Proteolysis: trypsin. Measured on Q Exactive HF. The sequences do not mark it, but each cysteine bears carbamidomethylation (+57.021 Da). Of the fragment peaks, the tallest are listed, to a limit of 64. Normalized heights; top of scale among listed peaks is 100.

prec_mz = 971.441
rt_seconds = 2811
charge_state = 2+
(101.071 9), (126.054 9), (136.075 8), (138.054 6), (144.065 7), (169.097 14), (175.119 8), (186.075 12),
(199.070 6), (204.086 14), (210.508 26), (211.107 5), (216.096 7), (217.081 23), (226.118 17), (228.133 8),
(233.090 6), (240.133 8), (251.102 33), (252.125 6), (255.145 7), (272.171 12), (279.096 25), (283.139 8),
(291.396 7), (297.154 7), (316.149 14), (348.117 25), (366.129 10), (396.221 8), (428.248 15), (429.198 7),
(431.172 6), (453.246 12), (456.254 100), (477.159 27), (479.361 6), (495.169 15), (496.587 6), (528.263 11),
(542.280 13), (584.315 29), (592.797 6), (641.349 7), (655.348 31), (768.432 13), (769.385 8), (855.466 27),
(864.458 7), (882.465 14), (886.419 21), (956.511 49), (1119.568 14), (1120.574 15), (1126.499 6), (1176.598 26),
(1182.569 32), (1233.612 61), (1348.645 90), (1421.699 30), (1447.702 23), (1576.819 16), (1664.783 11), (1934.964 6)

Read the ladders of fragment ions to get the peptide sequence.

A neutral mass of 1940.867 Da follows from the precursor at m/z 971.441 with charge 2+.

From a start of water plus a proton (19.018), the y ions read from the C-terminal end:
y1 175.119: +156.101 = R
y2 272.171: +97.052 = P
y4 456.254: +184.083 = a mass that would fit P + S
y5 584.315: +128.061 = Q
y6 655.348: +71.033 = A
y7 768.432: +113.084 = L/I
y8 855.466: +87.034 = S
y9 956.511: +101.045 = T
y10 1119.568: +163.057 = Y
y11 1176.598: +57.030 = G
y12 1233.612: +57.014 = G
y13 1348.645: +115.033 = D
y14 1447.702: +99.057 = V
Mass difference, last y ion to MH+: 494.17 = an unresolved gap

Here is the b series, read from the N-terminus and starting from a proton (1.007):
b2 279.096: +278.089 = a mass that would fit D + Y, or M + M(+15.99)
b3 366.129: +87.033 = S
b4 495.169: +129.040 = E

Result: [gap 278.089]SEVDGGYTSLAQ[gap 184.083]PR, incomplete where a mass is shown. Any L could be I.

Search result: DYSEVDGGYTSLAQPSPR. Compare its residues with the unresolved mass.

DY weighs 278.090, for the gap of 278.089.
PS weighs 184.085, for the gap of 184.083.
Whole peptide: calculated 1940.875 Da, measured 1940.867.

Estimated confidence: high
Assigned peaks: 101.071 imm Q, 136.075 imm Y, 175.119 y1, 199.070 int SE-H2O, 217.081 int SE, 226.118 int QP, 251.102 a2, 255.145 y2-NH3, 272.171 y2, 279.096 b2, 297.154 int AQP, 316.149 int SEV, 348.117 b3-H2O, 366.129 b3, 431.172 int SEVD, 456.254 y4, 477.159 b4-H2O, 495.169 b4, 584.315 y5, 655.348 y6, 768.432 y7, 855.466 y8, 956.511 y9, 1119.568 y10, 1120.574 y10 13C, 1176.598 y11, 1233.612 y12, 1348.645 y13, 1447.702 y14